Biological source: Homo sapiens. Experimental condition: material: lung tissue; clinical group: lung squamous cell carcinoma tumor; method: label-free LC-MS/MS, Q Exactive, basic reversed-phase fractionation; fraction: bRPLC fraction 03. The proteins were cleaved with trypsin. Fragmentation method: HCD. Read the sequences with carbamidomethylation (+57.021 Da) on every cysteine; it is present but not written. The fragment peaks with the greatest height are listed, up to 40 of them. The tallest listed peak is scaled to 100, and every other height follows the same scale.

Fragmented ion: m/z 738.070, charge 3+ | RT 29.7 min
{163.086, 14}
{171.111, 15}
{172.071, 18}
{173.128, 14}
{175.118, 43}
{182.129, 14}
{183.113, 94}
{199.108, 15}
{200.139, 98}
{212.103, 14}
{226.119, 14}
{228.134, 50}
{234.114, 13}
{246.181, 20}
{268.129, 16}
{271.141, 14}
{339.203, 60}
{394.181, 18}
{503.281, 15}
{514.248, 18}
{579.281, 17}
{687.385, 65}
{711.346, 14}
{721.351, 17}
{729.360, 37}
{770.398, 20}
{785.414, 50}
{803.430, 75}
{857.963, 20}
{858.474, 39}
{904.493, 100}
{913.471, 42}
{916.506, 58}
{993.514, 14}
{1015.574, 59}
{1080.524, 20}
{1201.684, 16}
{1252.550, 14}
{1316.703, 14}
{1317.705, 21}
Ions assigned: y2 246.181, y4 503.281, y7 803.430, y8 916.506, y9 1015.574, y11 1201.684, y12 1316.703, y16++ 857.963, b2 228.134, y7-H2O 785.414, b3-NH3 268.129, b11-H2O 1080.524, a2 200.139, internal IG 171.111, internal PT 199.108, internal NP 212.103, internal GVN 271.141, internal PTSID 514.248, y12 13C 1317.705
ID: QVGVNPTSIDSVVIGKDQEVK
How sure: fairly confident
Other contenders: n/a
Modifications: none
Theoretical neutral mass: 2211.1747 Da
Bond coverage: 9 of 20
Taxon: Homo sapiens
Measured neutral mass: 2211.188 Da
Residues whose order the peaks leave open: Q1-V2, G3-N5, P6-I9, S11-V12, G15-D17, Q18-E19, V20-K21